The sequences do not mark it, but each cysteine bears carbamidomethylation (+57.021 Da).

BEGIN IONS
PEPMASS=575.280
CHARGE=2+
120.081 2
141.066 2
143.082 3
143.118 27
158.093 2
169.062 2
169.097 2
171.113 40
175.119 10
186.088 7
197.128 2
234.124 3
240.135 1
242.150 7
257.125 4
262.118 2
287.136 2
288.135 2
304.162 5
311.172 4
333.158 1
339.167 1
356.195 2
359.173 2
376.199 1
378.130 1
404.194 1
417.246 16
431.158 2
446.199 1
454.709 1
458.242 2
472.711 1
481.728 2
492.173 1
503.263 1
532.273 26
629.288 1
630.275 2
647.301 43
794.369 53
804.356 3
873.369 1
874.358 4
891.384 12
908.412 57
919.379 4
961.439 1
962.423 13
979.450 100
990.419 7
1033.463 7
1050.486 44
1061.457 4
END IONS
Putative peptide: VAANFDDIER
How sure: 99%
Runners-up: -
Chemical formula: C49H76N14O18
Intensity explained: 91%
Bonds covered: 9 of 9
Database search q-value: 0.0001
Neutral mass: 1148.545 Da
Stretches of unproven order: none
Matched peaks: y1 (175.119), y2 (304.162), y3 (417.246), y4 (532.273), y5 (647.301), y6 (794.369), y7 (908.412), y7(2+) (454.709), y8 (979.450), y9 (1050.486), b2 (171.113), b3 (242.150), b4 (356.195), b5 (503.263), y1-NH3 (158.093), y2-NH3 (287.136), y5-H2O (629.288), y5-NH3 (630.275), y7-NH3 (891.384), y7-NH3(2+) (446.199), y8-H2O (961.439), y8-NH3 (962.423), y9-NH3 (1033.463), b4-NH3 (339.167), a2 (143.118), internal AA (143.082), internal AN (186.088), internal NF-CO (234.124), internal AAN (257.125), internal NF (262.118), internal ANF (333.158), internal FDD (378.130), internal AANF (404.194), internal NFDD (492.173), immonium F (120.081)

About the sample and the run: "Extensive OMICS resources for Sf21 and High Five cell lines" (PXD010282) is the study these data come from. Species in the dataset: Spodoptera frugiperda and Trichoplusia ni. Experimental condition: strain: High Five; material: cells; extract: tryptic peptides, high pH reversed-phase prefractionated; method: MaxQuant Andromeda peak list, HCD FTMS. The protein sample was treated with trypsin for digestion. Fragment peaks have been charge-reduced to 1+ wherever their charge could be determined.